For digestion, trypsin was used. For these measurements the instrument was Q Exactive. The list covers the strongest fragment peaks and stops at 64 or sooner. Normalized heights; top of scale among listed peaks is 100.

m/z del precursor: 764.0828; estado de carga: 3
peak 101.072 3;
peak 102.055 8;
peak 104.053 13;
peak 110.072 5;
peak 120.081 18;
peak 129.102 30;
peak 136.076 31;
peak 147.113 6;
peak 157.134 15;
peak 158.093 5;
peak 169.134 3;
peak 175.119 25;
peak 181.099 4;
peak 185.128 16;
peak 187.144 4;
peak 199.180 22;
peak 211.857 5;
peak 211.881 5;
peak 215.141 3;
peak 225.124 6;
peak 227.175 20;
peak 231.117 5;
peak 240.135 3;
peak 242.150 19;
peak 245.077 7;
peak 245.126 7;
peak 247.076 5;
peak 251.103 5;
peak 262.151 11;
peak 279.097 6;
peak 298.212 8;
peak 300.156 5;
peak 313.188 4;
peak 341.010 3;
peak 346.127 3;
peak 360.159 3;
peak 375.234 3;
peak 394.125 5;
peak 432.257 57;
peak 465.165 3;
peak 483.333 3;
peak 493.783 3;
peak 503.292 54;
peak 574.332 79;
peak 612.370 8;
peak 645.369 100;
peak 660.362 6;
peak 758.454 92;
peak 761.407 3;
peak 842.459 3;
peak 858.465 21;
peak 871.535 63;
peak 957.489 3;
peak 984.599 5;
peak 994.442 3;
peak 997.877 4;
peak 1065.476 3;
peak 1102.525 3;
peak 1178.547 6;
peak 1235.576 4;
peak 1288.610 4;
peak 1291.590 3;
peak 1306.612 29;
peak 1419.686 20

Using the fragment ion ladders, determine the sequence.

In neutral form, the 3+ precursor at m/z 764.0828 has a mass of 2289.227 Da.

The y series is read from the C-terminus and starts from water plus a proton (19.018):
y1 175.119: +156.101 = R
y2 262.151: +87.032 = S
y3 375.234: +113.083 = L/I
y4 432.257: +57.023 = G
y5 503.292: +71.035 = A
y6 574.332: +71.040 = A
y7 645.369: +71.037 = A
y8 758.454: +113.085 = L/I
y9 871.535: +113.081 = L/I
From the final y ion to the whole peptide (MH+): 1418.70 = a stretch of undetermined residues

b ions: N-terminus first, starting mass one proton (1.007):
b2 242.150: +241.143 = a gap consistent with L/I + Q
b4 483.333: +241.183 = a gap consistent with K + L/I
b5 612.370: +129.037 = E
b7 842.459: +230.089 = a gap consistent with E + T, or M + V
b8 957.489: +115.030 = D
b10 1235.576: +278.087 = a gap consistent with D + Y, or M + M(+15.99)
b11 1306.612: +71.036 = A
b12 1419.686: +113.074 = L/I

Partial sequence: <241.143><241.183>E<230.089>D<278.087>ALLLAAAGLSR. Mass does not tell L from I, so L stands for either.

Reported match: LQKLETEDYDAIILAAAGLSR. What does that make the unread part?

241.143 Da is LQ, whose residues add up to 241.143.
241.183 Da is KL, whose residues add up to 241.179.
230.089 Da is TE, whose residues add up to 230.090.
278.087 Da is YD, whose residues add up to 278.090.
Its calculated mass is 2289.222 Da, and the precursor gives 2289.227.

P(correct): 0.99
Annotation:
| m/z | ion |
|---|---|
| 101.072 | imm(Q) |
| 102.055 | imm(E) |
| 136.076 | imm(Y) |
| 157.134 | internal AI-CO |
| 158.093 | y1-NH3 |
| 175.119 | y1 |
| 185.128 | internal AI |
| 199.180 | internal II-CO |
| 225.124 | b2-NH3 |
| 227.175 | internal II |
| 242.150 | b2 |
| 245.077 | internal ED |
| 245.126 | y2-NH3 |
| 251.103 | internal DY-CO |
| 262.151 | y2 |
| 279.097 | internal DY |
| 298.212 | internal AII |
| 300.156 | internal DAI |
| 313.188 | internal AAGL |
| 346.127 | internal TED |
| 375.234 | y3 |
| 394.125 | internal DYD |
| 432.257 | y4 |
| 483.333 | b4 |
| 503.292 | y5 |
| 574.332 | y6 |
| 612.370 | b5 |
| 645.369 | y7 |
| 758.454 | y8 |
| 842.459 | b7 |
| 871.535 | y9 |
| 957.489 | b8 |
| 1235.576 | b10 |
| 1288.610 | b11-H2O |
| 1306.612 | b11 |
| 1419.686 | b12 |